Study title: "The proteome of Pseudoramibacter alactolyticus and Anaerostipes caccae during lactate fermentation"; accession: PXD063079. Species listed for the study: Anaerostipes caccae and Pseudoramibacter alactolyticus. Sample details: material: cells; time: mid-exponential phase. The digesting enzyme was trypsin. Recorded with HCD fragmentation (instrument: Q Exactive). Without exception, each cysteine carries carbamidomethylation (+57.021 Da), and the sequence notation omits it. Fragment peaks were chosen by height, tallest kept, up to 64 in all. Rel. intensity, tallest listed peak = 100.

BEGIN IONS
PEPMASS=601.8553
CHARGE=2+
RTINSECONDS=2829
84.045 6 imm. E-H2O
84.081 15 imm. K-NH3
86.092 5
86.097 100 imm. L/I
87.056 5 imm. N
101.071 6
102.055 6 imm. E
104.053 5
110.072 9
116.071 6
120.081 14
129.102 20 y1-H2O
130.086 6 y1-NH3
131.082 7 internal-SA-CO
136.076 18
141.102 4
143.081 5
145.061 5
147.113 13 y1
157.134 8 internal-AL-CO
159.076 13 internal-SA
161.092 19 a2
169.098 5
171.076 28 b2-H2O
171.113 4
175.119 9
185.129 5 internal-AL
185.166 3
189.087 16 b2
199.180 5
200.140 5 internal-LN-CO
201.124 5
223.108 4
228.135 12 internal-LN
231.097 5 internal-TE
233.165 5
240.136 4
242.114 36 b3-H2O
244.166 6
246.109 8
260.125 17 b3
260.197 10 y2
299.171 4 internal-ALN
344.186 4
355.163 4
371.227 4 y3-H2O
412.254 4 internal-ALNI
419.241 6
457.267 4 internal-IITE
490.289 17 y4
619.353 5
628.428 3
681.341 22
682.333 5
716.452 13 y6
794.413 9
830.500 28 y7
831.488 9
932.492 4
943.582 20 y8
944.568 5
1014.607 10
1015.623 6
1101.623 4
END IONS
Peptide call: TSALNIITELK
Estimated confidence: 0.99
Modifications: none
Monoisotopic mass: 1201.6918 Da
Explained intensity: 66%
Backbone bonds with an ion: 7 of 10
Source protein: Carbamoyl phosphate synthase large chain (carB, B0M8Z5)
Protein's organism: Anaerostipes caccae
Observed mass: 1201.696 Da
Residues the ladder does not order: T1-S2, T8-E9